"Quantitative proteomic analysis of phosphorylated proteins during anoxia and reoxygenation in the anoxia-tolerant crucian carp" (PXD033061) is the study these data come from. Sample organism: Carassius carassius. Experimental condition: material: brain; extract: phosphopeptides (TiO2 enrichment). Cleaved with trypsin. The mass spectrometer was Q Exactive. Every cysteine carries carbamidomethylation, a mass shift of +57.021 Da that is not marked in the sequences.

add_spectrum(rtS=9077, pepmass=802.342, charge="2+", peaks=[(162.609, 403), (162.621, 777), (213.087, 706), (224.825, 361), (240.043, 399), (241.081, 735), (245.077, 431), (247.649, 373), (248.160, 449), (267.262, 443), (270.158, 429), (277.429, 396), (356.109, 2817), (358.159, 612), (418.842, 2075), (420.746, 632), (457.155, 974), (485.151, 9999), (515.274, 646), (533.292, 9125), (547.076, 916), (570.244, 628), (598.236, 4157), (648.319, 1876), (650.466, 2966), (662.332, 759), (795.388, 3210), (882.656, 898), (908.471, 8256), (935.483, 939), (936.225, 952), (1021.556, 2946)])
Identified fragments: {"213.087": "int DP", "241.081": "b2-H3PO4", "245.077": "int ED", "248.160": "y2", "356.109": "b3-H3PO4", "358.159": "int DEI", "485.151": "b4-H3PO4", "533.292": "y5", "598.236": "b5-H3PO4", "648.319": "y6", "795.388": "y7", "908.471": "y8", "1021.556": "y9"}
Candidate peptides:
* [Acetyl]-S[Phospho]EDEILFDPSTTK | 0.99
Mods: acetylation on the N-terminus and phosphorylation on S1 | Elemental formula: C66H103N14O30P | Calculated monoisotopic mass: 1602.6702 Da | Matched intensity: 74% | Bond coverage: 6 of 12 | Neutral mass: 1602.669 Da